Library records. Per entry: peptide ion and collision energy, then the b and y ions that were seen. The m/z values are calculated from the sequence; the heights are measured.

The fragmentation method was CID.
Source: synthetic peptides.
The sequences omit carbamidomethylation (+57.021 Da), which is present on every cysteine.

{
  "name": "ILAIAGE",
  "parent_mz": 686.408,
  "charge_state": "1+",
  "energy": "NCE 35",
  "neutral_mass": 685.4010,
  "masses": [205.082, 227.175, 276.119, 298.213, 389.203, 411.297, 460.240, 482.334, 539.355, 573.324],
  "heights": [0.030, 0.160, 0.080, 0.620, 0.260, 0.510, 0.240, 1.000, 0.650, 0.020],
  "annotation": ["y2+", "b2+", "y3+", "b3+", "y4+", "b4+", "y5+", "b5+", "b6+", "y6+"]
}

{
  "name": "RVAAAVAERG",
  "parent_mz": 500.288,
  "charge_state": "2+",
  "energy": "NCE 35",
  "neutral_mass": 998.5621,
  "masses": [232.140, 256.177, 284.682, 320.200, 327.214, 361.183, 384.722, 398.251, 422.238, 432.220, 462.772, 469.288, 531.289, 568.357, 602.326, 639.394, 673.363, 744.400, 768.436, 843.468],
  "heights": [0.400, 0.030, 0.020, 0.030, 0.060, 0.030, 0.010, 0.080, 0.020, 0.100, 1.000, 0.230, 0.080, 0.620, 0.100, 0.520, 0.160, 0.520, 0.840, 0.600],
  "annotation": ["y2+", "b2+", "b6++", "b7++", "b3+", "y3+", "b8++", "b4+", "y9++", "y4+", "b9++", "b5+", "y5+", "b6+", "y6+", "b7+", "y7+", "y8+", "b8+", "y9+"]
}

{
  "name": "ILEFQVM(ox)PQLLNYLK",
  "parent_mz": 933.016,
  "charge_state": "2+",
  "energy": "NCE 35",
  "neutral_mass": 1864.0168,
  "masses": [356.218, 423.260, 503.286, 537.303, 617.847, 631.345, 650.387, 681.876, 730.413, 755.410, 763.471, 819.932, 876.474, 877.449, 891.530, 988.583, 1102.560, 1135.618, 1215.644, 1234.686, 1328.728, 1362.745, 1442.771, 1509.813, 1605.834, 1718.919],
  "heights": [0.030, 0.040, 0.030, 0.140, 0.050, 0.070, 0.120, 0.020, 0.170, 0.250, 0.060, 0.110, 0.030, 0.430, 0.010, 1.000, 0.040, 0.530, 0.080, 0.290, 0.110, 0.130, 0.040, 0.050, 0.030, 0.040],
  "annotation": ["b3+", "y3+", "b4+", "y4+", "y10++", "b5+", "y5+", "y11++", "b6+", "y12++", "y6+", "y13++", "y14++", "b7+", "y7+", "y8+", "b9+", "y9+", "b10+", "y10+", "b11+", "y11+", "b12+", "y12+", "b13+", "b14+"]
}

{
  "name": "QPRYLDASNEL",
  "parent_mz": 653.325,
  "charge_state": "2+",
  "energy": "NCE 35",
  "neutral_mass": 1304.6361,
  "masses": [226.119, 375.187, 462.219, 533.257, 587.778, 589.296, 773.394, 844.431, 931.463, 1045.506],
  "heights": [0.056, 0.111, 0.222, 0.167, 1.000, 0.056, 0.111, 0.167, 0.111, 0.111],
  "annotation": ["b2+", "y3+", "y4+", "y5+", "b10++", "y10++", "b6+", "b7+", "b8+", "b9+"]
}

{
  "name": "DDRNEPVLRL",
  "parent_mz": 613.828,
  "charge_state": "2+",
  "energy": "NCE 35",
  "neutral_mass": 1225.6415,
  "masses": [288.203, 387.162, 401.287, 498.801, 500.355, 501.205, 548.281, 556.315, 597.408, 630.248, 726.451, 727.301, 826.369, 840.494, 939.453],
  "heights": [0.010, 0.020, 0.010, 0.520, 0.230, 0.030, 0.080, 1.000, 0.230, 0.100, 0.020, 0.010, 0.040, 0.060, 0.030],
  "annotation": ["y2+", "b3+", "y3+", "y8++", "y4+", "b4+", "b9++", "y9++", "y5+", "b5+", "y6+", "b6+", "b7+", "y7+", "b8+"]
}